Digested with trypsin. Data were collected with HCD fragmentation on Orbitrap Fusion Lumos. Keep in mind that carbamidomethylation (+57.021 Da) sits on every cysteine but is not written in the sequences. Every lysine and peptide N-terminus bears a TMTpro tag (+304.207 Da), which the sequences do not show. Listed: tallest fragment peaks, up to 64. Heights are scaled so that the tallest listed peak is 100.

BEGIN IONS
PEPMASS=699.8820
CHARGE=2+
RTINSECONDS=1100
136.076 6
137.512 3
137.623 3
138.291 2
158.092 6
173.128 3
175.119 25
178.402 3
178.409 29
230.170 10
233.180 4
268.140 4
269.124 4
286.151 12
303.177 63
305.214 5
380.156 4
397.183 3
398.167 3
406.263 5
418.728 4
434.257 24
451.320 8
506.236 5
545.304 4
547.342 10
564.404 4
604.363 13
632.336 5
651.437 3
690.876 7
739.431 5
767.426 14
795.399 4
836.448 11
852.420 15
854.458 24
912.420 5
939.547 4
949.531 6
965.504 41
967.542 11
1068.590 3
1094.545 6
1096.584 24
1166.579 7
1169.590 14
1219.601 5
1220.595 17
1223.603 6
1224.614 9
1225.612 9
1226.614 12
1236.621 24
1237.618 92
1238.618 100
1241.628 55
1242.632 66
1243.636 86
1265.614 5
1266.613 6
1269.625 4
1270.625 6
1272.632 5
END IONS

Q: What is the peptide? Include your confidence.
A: ELGYSLEQR, 99%

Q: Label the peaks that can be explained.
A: y2 (303.177), y8 (965.504), y1 (175.119), b7 (1096.584), b5 (854.458), b1 (434.257), y7 (852.420), b4 (767.426), b3 (604.363), y2-NH3 (286.151), b6 (967.542), b5-H2O (836.448), b2 (547.342), precursor-H2O^2 (690.876), y1-NH3 (158.092), b6-H2O (949.531), imm(Y) (136.076), y5 (632.336), a4 (739.431), a1 (406.263), cleaved tag (305.214), y4 (545.304), y6 (795.399), a6 (939.547), a7 (1068.590)